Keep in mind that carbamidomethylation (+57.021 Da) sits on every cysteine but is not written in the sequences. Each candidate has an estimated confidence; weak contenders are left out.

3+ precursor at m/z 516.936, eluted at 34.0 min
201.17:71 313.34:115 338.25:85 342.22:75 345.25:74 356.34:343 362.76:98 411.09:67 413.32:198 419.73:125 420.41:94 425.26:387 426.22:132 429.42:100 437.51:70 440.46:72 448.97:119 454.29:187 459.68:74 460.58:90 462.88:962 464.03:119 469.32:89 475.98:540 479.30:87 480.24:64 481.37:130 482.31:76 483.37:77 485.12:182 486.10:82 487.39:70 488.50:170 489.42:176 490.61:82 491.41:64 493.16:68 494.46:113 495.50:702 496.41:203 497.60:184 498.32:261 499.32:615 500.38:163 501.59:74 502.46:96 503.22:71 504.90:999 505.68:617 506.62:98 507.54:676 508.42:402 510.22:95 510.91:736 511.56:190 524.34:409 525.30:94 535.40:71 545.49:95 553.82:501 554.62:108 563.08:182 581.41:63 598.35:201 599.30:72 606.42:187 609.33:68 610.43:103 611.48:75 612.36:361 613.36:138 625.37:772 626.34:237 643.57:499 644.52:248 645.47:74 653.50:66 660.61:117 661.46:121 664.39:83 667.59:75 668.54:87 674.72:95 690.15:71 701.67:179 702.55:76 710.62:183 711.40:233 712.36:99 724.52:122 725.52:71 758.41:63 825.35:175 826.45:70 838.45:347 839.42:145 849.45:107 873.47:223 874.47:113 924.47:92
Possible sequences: not identified

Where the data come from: Sample details: run type: standard; material: synthetic tryptic peptide pool. The mass spectrometer used was Orbitrap Fusion ETD, with CID as the fragmentation method. Fragment tolerance: 0.5 m/z. The peptides are synthetic standards.